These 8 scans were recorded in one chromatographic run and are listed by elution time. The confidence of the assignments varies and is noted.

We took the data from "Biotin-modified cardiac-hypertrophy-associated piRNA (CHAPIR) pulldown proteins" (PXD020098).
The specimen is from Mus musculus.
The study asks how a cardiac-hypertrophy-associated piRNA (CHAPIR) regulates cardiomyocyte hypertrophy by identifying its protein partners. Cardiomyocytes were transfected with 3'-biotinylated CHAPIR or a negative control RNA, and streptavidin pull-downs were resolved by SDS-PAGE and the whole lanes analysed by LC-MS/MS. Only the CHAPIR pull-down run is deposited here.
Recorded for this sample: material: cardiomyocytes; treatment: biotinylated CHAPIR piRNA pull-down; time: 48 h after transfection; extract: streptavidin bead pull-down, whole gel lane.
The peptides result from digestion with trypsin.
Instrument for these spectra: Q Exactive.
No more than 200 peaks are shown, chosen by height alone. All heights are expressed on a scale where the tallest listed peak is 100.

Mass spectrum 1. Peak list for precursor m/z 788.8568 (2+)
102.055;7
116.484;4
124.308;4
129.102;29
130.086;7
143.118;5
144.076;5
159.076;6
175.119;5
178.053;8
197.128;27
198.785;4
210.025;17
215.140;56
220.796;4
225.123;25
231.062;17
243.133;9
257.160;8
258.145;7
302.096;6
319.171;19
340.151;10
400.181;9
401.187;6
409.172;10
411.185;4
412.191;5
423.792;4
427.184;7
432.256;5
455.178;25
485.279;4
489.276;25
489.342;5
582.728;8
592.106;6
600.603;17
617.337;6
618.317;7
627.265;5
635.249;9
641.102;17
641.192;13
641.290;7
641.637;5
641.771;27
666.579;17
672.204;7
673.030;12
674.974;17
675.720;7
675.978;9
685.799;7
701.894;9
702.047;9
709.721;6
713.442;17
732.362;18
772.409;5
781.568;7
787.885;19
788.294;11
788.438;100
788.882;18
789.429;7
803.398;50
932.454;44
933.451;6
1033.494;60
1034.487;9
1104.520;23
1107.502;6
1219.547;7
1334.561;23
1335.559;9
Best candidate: unidentified

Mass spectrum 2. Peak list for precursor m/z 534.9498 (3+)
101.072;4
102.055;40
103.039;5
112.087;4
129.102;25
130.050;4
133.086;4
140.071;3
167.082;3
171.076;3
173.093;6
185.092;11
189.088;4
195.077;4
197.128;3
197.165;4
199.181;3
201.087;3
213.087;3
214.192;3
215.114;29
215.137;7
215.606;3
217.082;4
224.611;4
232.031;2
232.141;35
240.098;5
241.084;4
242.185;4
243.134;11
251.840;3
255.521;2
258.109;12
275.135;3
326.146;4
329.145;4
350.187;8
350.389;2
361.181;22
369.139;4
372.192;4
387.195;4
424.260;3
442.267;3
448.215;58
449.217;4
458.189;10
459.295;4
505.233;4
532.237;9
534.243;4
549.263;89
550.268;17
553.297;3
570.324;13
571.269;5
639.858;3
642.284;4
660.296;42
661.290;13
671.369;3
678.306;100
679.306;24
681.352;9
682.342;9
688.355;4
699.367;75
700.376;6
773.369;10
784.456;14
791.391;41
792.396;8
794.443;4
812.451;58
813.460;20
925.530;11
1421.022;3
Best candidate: no confident match

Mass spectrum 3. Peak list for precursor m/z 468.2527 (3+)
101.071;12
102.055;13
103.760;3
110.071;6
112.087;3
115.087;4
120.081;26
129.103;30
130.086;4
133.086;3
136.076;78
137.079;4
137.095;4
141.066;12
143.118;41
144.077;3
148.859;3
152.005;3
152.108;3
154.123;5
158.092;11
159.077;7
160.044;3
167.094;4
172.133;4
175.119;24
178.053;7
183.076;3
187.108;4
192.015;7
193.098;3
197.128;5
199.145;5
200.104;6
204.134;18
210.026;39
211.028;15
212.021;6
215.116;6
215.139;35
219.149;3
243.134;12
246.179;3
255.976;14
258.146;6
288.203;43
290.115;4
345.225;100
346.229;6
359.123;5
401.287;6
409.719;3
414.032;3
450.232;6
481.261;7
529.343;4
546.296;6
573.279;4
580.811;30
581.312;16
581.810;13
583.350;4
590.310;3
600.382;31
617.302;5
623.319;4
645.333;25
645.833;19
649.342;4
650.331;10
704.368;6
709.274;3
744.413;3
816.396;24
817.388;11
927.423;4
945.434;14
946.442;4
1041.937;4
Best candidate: LEAQTRPFD(cam)IR (0.70)
Peaks accounted for: 175.119 is y(1), 288.203 is y(2), 704.368 is y(5), 481.261 is y(7)^2, 580.811 is y(9)^2, 645.333 is y(10)^2, 243.134 is b(2), 158.092 is y(1)-NH3, 215.139 is a(2), 573.279 is internal-RPFD(cam), 101.071 is Imm-Q, 102.055 is Imm-E, 112.087 is Imm-R-NH3, 120.081 is Imm-F, 581.312 is y(9)^2+i, 581.810 is y(9)^2+2i, 645.833 is y(10)^2+i

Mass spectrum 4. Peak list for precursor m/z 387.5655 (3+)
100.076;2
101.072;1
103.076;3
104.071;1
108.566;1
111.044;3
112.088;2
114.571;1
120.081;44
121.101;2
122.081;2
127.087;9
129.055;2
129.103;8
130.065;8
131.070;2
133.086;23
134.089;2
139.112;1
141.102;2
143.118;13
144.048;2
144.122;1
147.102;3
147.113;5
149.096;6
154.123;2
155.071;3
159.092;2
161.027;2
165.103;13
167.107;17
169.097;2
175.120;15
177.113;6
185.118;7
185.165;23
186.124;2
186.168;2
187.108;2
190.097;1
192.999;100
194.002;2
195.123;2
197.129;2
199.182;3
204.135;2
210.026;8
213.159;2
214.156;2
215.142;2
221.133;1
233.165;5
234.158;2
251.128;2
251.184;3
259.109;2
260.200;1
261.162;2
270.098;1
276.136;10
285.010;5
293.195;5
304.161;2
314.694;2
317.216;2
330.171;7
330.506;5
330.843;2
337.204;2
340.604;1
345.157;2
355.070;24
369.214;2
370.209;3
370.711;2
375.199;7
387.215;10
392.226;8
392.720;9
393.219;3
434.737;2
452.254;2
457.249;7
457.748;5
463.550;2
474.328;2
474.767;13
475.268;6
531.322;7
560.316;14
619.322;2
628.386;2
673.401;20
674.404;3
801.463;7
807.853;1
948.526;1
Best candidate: VIFQLK(cam)AER (0.90)
Precursor error: +2.9 ppm
Backbone bonds with an ion: 7 of 8
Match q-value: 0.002
Peaks accounted for: 175.120 is y(1), 304.161 is y(2), 375.199 is y(3), 560.316 is y(4), 673.401 is y(5), 337.204 is y(5)^2, 801.463 is y(6), 948.526 is y(7), 474.767 is y(7)^2, 213.159 is b(2), 392.226 is y(6)-H2O^2, 392.720 is y(6)-NH3^2, 185.165 is a(2), 101.072 is Imm-Q, 112.088 is Imm-R-NH3, 120.081 is Imm-F, 186.168 is a(2)+i, 393.219 is y(6)-NH3^2+i, 475.268 is y(7)^2+i, 674.404 is y(5)+i

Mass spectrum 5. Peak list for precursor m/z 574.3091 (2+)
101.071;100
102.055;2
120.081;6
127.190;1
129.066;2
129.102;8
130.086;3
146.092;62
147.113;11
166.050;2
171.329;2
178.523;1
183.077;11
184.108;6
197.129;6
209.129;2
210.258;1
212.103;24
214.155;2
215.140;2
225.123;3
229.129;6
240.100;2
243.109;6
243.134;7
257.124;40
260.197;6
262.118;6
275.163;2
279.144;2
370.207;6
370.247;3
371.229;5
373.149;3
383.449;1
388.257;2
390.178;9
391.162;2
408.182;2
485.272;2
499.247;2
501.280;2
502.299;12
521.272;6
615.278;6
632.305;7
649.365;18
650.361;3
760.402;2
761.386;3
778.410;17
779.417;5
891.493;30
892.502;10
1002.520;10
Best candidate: (cam)-AQLEFNQIK (0.90)
Precursor error: +0.3 ppm
Backbone bonds with an ion: 8 of 8
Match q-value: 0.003
Peaks accounted for: 147.113 is y(1), 260.197 is y(2), 388.257 is y(3), 502.299 is y(4), 649.365 is y(5), 778.410 is y(6), 891.493 is y(7), 129.066 is b(1), 257.124 is b(2), 370.207 is b(3), 499.247 is b(4), 129.102 is y(1)-H2O, 130.086 is y(1)-NH3, 370.247 is y(3)-H2O, 371.229 is y(3)-NH3, 485.272 is y(4)-NH3, 760.402 is y(6)-H2O, 761.386 is y(6)-NH3, 1002.520 is y(8)-NH3, 501.280 is y(8)-H2O^2, 240.100 is b(2)-NH3, 101.071 is a(1), 229.129 is a(2), 215.140 is internal-LE-CO, 225.123 is internal-LE-H2O, 243.109 is internal-NQ, 243.134 is internal-LE, 262.118 is internal-FN, 373.149 is internal-EFN-H2O, 390.178 is internal-FNQ, 391.162 is internal-EFN, 102.055 is Imm-E, 120.081 is Imm-F, 779.417 is y(6)+i, 892.502 is y(7)+i

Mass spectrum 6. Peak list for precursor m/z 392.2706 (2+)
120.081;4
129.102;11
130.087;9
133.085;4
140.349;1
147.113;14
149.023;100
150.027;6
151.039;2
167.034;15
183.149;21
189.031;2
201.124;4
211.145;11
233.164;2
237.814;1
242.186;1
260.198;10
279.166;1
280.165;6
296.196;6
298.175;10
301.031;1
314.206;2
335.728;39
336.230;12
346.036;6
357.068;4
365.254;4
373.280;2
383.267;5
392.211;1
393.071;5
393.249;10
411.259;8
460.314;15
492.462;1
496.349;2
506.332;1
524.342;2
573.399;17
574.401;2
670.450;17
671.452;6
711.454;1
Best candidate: LPLSLLK (0.90)
Precursor error: +0.1 ppm
Backbone bonds with an ion: 6 of 6
Peaks accounted for: 147.113 is y(1), 260.198 is y(2), 373.280 is y(3), 460.314 is y(4), 573.399 is y(5), 670.450 is y(6), 335.728 is y(6)^2, 211.145 is b(2), 411.259 is b(4), 524.342 is b(5), 129.102 is y(1)-H2O, 130.087 is y(1)-NH3, 242.186 is y(2)-H2O, 506.332 is b(5)-H2O, 183.149 is a(2), 496.349 is a(5), 383.267 is prec-H2O^2, 201.124 is internal-LS, 280.165 is internal-PLS-H2O, 296.196 is internal-LSL-H2O, 298.175 is internal-PLS, 314.206 is internal-LSL, 336.230 is y(6)^2+i, 574.401 is y(5)+i, 671.452 is y(6)+i

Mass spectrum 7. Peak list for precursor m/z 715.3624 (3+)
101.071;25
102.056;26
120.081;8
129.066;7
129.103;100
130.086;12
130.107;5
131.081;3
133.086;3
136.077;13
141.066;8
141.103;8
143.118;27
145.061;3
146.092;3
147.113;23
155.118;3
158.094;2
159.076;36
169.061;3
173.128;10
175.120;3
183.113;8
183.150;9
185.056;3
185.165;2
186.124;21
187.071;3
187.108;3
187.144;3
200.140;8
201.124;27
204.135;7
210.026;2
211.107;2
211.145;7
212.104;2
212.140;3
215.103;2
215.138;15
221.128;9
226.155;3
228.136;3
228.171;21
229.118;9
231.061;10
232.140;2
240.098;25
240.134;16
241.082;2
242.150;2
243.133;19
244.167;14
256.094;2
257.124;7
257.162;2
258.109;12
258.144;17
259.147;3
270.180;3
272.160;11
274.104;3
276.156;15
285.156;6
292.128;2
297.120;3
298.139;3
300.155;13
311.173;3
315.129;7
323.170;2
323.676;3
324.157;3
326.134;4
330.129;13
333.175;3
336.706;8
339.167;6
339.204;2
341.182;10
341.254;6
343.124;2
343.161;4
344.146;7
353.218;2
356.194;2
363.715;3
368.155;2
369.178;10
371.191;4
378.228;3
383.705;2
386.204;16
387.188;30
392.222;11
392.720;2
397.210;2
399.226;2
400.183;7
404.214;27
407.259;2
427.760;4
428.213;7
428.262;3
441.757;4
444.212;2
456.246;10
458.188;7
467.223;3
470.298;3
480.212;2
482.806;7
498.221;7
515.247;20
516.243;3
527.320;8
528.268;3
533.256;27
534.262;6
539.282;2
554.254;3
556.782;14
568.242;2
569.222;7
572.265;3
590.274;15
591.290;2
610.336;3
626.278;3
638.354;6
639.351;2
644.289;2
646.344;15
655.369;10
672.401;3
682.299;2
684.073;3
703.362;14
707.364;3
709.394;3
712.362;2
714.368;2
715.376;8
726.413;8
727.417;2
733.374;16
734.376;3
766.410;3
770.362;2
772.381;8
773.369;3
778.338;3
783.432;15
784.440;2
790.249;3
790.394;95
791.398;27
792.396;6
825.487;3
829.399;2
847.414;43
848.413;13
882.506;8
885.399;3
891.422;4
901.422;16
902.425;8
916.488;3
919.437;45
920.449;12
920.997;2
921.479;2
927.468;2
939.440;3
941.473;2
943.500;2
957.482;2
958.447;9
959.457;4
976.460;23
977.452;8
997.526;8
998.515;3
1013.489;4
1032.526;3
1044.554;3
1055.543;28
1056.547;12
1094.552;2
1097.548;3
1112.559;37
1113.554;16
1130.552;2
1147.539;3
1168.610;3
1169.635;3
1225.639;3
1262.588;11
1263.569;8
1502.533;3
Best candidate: VKLE(cam)QQVDDLEGSLEQEK (0.90)
Precursor error: +0.4 ppm
Backbone bonds with an ion: 15 of 17
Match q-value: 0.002
Peaks accounted for: 147.113 is y(1), 276.156 is y(2), 404.214 is y(3), 533.256 is y(4), 646.344 is y(5), 323.676 is y(5)^2, 733.374 is y(6), 790.394 is y(7), 919.437 is y(8), 1032.526 is y(9), 1147.539 is y(10), 1262.588 is y(11), 228.171 is b(2), 341.254 is b(3), 527.320 is b(4), 783.432 is b(6), 392.222 is b(6)^2, 882.506 is b(7), 441.757 is b(7)^2, 997.526 is b(8), 1112.559 is b(9), 556.782 is b(9)^2, 1225.639 is b(10), 129.103 is y(1)-H2O, 130.086 is y(1)-NH3, 258.144 is y(2)-H2O, 386.204 is y(3)-H2O, 387.188 is y(3)-NH3, 515.247 is y(4)-H2O, 772.381 is y(7)-H2O, 773.369 is y(7)-NH3, 901.422 is y(8)-H2O, 211.145 is b(2)-NH3, 638.354 is b(5)-NH3, 766.410 is b(6)-NH3, 383.705 is b(6)-NH3^2, 1094.552 is b(9)-H2O, 256.094 is internal-EGS-H2O, 274.104 is internal-EGS, 300.155 is internal-LEG, 330.129 is internal-VDD, 343.161 is internal-QVD, 344.146 is internal-DDL, 356.194 is internal-QQV, 371.191 is internal-LEQ, 428.213 is internal-LE(cam)Q, 458.188 is internal-QVDD, 101.071 is Imm-Q, 102.056 is Imm-E, 130.107 is y(1)-H2O+i, 259.147 is y(2)-H2O+i, 392.720 is b(6)^2+i, 534.262 is y(4)+i, 734.376 is y(6)+i, 784.440 is b(6)+i, 791.398 is y(7)+i, 792.396 is y(7)+2i, 902.425 is y(8)-H2O+i, 1113.554 is b(9)+i

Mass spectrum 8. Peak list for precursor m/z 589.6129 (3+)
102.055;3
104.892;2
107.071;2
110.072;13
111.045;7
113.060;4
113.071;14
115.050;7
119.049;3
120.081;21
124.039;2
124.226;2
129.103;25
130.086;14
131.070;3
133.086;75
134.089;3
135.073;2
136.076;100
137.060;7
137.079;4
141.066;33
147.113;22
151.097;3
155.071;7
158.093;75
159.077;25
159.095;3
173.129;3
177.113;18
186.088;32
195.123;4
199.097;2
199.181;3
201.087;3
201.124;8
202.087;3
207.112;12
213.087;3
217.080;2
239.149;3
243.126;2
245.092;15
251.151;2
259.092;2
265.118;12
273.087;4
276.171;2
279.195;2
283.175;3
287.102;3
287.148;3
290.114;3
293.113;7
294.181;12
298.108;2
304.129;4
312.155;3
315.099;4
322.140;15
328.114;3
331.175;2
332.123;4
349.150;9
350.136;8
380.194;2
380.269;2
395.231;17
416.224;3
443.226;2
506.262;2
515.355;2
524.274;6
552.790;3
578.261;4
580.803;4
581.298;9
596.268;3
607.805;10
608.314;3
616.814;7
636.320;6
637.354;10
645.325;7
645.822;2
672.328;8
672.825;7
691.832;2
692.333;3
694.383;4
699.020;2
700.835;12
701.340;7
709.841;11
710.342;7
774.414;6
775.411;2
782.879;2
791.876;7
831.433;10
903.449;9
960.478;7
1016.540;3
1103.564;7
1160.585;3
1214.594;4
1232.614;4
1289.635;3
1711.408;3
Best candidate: NAYE(cam)ESLEHLETFK (0.35) / NAYEESLEH(cam)LETFK (0.30)
Localization is not certain.
Peaks accounted for (first sequence): 147.113 is y(1), 294.181 is y(2), 395.231 is y(3), 524.274 is y(4), 637.354 is y(5), 774.414 is y(6), 903.449 is y(7), 1016.540 is y(8), 1103.564 is y(9), 1232.614 is y(10), 616.814 is y(10)^2, 709.841 is y(11)^2, 186.088 is b(2), 349.150 is b(3), 129.103 is y(1)-H2O, 130.086 is y(1)-NH3, 276.171 is y(2)-H2O, 506.262 is y(4)-H2O, 443.226 is y(7)-H2O^2, 1214.594 is y(10)-H2O, 607.805 is y(10)-H2O^2, 700.835 is y(11)-H2O^2, 332.123 is b(3)-NH3, 158.093 is a(2), 173.129 is internal-SL-CO, 201.124 is internal-SL, 217.080 is internal-ES, 251.151 is internal-HL, 322.140 is internal-YE(cam)-CO, 350.136 is internal-YE(cam), 380.194 is internal-LEH, 102.055 is Imm-E, 110.072 is Imm-H, 120.081 is Imm-F, 136.076 is Imm-Y, 137.079 is Imm-Y+i, 159.095 is a(2)+i, 701.340 is y(11)-H2O^2+i, 710.342 is y(11)^2+i, 775.411 is y(6)+i